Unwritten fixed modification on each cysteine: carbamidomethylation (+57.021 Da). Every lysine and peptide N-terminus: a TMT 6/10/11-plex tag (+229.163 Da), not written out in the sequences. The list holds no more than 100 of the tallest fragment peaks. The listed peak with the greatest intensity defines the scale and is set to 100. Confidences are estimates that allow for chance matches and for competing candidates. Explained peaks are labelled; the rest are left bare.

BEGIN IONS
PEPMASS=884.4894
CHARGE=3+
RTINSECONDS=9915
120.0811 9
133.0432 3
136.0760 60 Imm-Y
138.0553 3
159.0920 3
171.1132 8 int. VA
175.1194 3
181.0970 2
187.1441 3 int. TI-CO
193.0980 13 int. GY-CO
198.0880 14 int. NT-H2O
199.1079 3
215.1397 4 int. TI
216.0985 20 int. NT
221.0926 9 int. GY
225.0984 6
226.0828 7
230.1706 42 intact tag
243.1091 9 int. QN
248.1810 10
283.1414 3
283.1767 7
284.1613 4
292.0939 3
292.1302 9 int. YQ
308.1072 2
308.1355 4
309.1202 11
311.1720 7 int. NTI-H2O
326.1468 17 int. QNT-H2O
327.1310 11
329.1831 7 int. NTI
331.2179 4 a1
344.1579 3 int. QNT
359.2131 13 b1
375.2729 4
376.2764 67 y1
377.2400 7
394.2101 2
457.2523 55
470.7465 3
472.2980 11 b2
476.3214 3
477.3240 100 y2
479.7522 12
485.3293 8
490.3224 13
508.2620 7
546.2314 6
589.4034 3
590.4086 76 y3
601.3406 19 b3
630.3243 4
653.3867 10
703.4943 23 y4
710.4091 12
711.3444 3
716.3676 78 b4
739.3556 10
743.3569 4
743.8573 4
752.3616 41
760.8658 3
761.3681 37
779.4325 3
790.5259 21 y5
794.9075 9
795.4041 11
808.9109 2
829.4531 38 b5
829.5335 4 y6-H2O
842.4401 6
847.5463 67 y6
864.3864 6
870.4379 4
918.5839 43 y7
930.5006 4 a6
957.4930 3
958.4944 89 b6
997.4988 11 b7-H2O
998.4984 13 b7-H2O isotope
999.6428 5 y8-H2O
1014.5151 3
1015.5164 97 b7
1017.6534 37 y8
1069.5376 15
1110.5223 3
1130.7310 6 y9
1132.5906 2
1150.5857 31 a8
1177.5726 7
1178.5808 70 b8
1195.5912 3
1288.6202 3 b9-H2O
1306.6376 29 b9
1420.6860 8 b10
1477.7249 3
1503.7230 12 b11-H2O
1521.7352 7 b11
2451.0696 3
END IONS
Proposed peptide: ELEDLEGYQNTIVAGSLITK
How sure: confident
Modified residues: only the fixed ones; Chemical formula: C112[13C]8H197N25[15N]2O39; Monoisotopic mass: 2650.4471 Da; Precursor error: -0.3 ppm; Cleavages seen: 19 of 19; Protein: Pre-mRNA-processing factor 40 homolog A (PRPF40A, O75400); Measured neutral mass: 2650.446 Da; Residues the ladder does not order: none

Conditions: Taxon: Homo sapiens. Sample conditions: material: lung tissue; clinical group: never-smoker lung adenocarcinoma without EGFR or ALK alteration; extract: tryptic peptides, high-pH reversed-phase fraction, global proteome; fraction: 10. The digestion used trypsin. Fragment spectra were generated by HCD and measured on Q Exactive.